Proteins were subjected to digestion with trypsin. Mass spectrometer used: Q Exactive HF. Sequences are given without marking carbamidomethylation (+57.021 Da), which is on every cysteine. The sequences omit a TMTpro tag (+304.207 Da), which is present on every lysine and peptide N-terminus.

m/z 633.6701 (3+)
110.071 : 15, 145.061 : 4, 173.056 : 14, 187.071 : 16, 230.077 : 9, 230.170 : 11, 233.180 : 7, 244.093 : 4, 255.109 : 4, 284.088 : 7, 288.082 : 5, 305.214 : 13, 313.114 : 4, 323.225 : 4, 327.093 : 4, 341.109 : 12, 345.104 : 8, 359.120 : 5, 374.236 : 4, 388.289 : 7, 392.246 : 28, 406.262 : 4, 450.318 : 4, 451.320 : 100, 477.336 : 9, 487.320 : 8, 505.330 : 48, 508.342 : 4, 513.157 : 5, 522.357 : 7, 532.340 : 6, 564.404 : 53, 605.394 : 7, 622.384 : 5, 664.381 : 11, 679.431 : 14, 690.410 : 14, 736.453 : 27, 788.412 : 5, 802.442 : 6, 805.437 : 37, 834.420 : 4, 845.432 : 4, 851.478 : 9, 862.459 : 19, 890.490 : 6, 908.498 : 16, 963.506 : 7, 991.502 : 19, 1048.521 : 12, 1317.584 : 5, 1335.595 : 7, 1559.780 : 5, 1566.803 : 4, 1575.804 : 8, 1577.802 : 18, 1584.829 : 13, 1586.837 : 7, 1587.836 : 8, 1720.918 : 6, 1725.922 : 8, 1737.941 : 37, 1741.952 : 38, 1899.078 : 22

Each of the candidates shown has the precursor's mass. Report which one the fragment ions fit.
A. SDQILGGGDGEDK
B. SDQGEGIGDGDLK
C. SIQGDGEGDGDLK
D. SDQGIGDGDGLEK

It's C: SIQGDGEGDGDLK. Matched b and y ion counts: 2 for A, 10 for B, 14 for C and 4 for D.

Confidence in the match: 99%
Assignments: [(451.320, "y1+ +K"), (564.404, "y2+ +L"), (679.431, "y3+ +D"), (736.453, "y4+ +G"), (851.478, "y5+ +D"), (908.498, "y6+ +G"), (392.246, "b1+ +S"), (505.330, "b2+ +I"), (690.410, "b4+ +QG"), (805.437, "b5+ +D"), (862.459, "b6+ +G"), (991.502, "b7+ +E"), (1048.521, "b8+ +G"), (1335.595, "b11+ +DGD"), (890.490, "y6-H2O+"), (487.320, "b2-H2O+"), (788.412, "b5-NH3+"), (845.432, "b6-NH3+"), (1317.584, "b11-H2O+"), (477.336, "a2+"), (605.394, "a3+"), (963.506, "a7+"), (145.061, "int(GD-CO)"), (173.056, "int(GD)"), (187.071, "int(GE)"), (230.077, "int(GDG)"), (244.093, "int(GEG)"), (288.082, "int(DGD)"), (345.104, "int(GDGD)"), (359.120, "int(GDGE)"), (305.214, "whole tag")]